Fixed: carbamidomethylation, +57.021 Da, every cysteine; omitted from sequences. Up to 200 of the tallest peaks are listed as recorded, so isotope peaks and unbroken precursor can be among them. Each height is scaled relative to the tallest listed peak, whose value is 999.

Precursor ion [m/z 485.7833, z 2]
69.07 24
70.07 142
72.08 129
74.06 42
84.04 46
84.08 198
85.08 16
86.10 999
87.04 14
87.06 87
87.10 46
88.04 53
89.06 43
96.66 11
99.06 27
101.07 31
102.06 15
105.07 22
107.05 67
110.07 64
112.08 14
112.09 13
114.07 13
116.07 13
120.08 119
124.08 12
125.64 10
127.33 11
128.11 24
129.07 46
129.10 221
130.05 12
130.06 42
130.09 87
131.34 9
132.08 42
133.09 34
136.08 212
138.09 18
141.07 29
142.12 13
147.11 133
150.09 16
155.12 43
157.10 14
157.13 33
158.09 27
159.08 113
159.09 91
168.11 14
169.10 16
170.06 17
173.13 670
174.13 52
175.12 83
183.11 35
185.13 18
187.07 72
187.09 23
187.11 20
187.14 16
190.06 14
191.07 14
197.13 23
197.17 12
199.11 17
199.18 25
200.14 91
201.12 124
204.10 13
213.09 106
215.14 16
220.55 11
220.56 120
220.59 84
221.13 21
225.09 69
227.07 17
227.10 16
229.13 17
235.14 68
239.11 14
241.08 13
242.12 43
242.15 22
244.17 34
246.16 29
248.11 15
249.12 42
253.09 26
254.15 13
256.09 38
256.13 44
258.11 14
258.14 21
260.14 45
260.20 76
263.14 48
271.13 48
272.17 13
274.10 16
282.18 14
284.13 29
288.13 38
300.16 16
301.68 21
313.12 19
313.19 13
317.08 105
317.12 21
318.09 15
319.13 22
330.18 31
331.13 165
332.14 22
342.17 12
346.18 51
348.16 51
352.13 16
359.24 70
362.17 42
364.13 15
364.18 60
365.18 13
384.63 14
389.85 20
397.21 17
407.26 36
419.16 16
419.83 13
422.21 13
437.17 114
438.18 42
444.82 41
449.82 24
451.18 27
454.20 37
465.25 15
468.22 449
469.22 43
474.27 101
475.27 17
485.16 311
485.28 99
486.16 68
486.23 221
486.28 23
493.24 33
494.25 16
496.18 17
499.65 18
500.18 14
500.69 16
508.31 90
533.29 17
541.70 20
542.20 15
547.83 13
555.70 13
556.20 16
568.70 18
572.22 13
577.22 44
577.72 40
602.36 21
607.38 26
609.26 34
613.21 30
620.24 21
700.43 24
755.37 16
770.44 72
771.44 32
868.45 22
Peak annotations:
147.11  y1 +K
260.20  y2 +L
407.26  y3 +F
508.31  y4 +T
607.38  y5 +V
770.44  y6 +Y
201.12  b2 +SI
364.18  b3 +Y
129.10  y1-H2O
130.09  y1-NH3
183.11  b2-H2O
346.18  b3-H2O
173.13  a2
72.08  imm(V)
74.06  imm(T)
84.08  imm(K-NH3)
86.10  imm(L/I)
120.08  imm(F)
136.08  imm(Y)
85.08  imm(K-NH3) isotope
87.10  imm(L/I) isotope
174.13  a2 isotope
365.18  b3 isotope
771.44  y6 isotope
Ranked matches:
1. SIYVTFLK [99%]
Modifications: none; Formula: C48H75N9O12; Precursor mass error: -1.5 ppm; Share of listed intensity explained: 38%; Backbone bonds with an ion: 6 of 7; Protein match: F-box protein DAS1 (DAS1, P47005); Residues: 585-592; Organism: Saccharomyces cerevisiae

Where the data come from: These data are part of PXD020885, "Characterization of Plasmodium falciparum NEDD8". Material from Saccharomyces cerevisiae was analysed. The study asks whether Plasmodium falciparum NEDD8 is a functional NEDD8 that conjugates to cullins. HA-tagged PfNEDD8 or yeast Rub1 was expressed in a Saccharomyces cerevisiae rub1 deletion strain, and anti-HA immunoprecipitates were analysed by mass spectrometry in three independent experiments. Immunoprecipitates from the wild type strain served as the negative control. The sample: strain: BY4741; material: anti-HA immunoprecipitate of cell lysate; genotype: rub1 deletion expressing HA-tagged yeast Rub1; treatment: anti-HA immunoprecipitation; medium: YPD; extract: in-gel tryptic digest. Proteolytic enzyme: trypsin. Peptides were fragmented with HCD and the spectra were recorded on Q Exactive HF.